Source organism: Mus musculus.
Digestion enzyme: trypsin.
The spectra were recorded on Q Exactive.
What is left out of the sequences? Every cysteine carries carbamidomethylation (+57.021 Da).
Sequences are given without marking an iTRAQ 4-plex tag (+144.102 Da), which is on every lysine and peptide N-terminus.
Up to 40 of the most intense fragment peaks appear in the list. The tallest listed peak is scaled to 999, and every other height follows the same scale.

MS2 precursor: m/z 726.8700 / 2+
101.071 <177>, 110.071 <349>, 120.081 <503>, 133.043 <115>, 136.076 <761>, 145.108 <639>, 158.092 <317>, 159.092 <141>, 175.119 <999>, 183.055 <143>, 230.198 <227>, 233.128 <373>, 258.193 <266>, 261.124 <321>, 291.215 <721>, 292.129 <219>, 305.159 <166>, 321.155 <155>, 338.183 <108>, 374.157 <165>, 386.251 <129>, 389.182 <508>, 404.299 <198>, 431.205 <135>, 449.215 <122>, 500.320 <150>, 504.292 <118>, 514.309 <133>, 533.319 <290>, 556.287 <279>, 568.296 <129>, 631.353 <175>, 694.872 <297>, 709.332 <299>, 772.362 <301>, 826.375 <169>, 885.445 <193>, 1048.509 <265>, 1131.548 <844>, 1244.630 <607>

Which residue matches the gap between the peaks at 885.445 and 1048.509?
It works out to 163.064, which fits tyrosine (Y) (residue mass 163.063).

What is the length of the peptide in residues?
The peptide has 10 residues.

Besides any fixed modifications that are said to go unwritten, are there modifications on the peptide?
Modified: yes (oxidation on M2).

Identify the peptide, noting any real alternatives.
IM[Oxidation]YLSEAYFR, probability 99%

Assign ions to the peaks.
175.119 y1, 556.287 y4, 772.362 y6, 885.445 y7, 1048.509 y8, 258.193 b1, 568.296 b3, 1131.548 b8, 158.092 y1-NH3, 305.159 y2-NH3, 504.292 b3-CH4SO, 230.198 a1, 694.872 precursor-CH4SO²⁺, 120.081 imm(F), 136.076 imm(Y), 145.108 intact tag

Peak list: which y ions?
y1, y4, y6, y7 and y8.

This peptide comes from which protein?
Sulfide:quinone oxidoreductase, mitochondrial (Sqor, Q9R112), residues 208 to 217.